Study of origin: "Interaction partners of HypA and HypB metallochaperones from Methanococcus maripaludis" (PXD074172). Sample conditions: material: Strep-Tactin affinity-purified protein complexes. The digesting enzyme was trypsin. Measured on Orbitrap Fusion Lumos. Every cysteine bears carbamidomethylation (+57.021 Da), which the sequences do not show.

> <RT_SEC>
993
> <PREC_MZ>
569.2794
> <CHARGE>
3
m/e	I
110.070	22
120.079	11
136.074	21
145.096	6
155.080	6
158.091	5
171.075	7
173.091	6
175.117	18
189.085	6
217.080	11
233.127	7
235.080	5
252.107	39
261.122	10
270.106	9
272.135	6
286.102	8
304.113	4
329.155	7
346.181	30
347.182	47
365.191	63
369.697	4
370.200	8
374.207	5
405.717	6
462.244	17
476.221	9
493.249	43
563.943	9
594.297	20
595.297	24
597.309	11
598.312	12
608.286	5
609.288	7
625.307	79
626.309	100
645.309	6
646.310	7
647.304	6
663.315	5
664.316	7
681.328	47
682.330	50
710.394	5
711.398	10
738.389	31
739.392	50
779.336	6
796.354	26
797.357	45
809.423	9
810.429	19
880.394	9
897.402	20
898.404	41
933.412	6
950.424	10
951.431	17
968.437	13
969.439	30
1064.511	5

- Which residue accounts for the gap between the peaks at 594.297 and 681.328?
  Gap of 87.031 observed, consistent with residue mass 87.032 for serine (S).

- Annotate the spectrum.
  imm H at 110.070 | imm F at 120.079 | imm Y at 136.074 | internal-AT-CO at 145.096 | internal-AT-H2O at 155.080 | y1-NH3 at 158.091 | internal-ST-H2O at 171.075 | internal-AT at 173.091 | y1 at 175.117 | internal-ST at 189.085 | internal-TD at 217.080 | internal-PY-CO at 233.127 | b2-NH3 at 235.080 | b2 at 252.107 | internal-PY at 261.122 | y2-NH3 at 272.135 | internal-TDS-H2O at 286.102 | internal-TDS at 304.113 | y3-NH3 at 329.155 | y3 at 346.181 | b3-H2O at 347.182 | b3 at 365.191 | b6²⁺ at 369.697 | internal-LPY at 374.207 | b4 at 462.244 | y4-NH3 at 476.221 | y4 at 493.249 | y5 at 594.297 | a5 at 597.309 | b5 at 625.307 | y6-H2O at 663.315 | y6 at 681.328 | a6 at 710.394 | b6 at 738.389 | y7 at 796.354 | b7 at 809.423 | y8 at 897.402 | y9-H2O at 950.424 | y9 at 968.437

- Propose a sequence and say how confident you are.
  1. HNLPYIATDSTFGNR (99%)

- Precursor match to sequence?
  Calculation gives m/z 569.2813, hence an error of -3.3 ppm.

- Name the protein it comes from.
  Coenzyme F420 hydrogenase subunit alpha (fruA, A0A2L1CBU4), residues 212 to 226 (other genes whose proteins hold it: 2).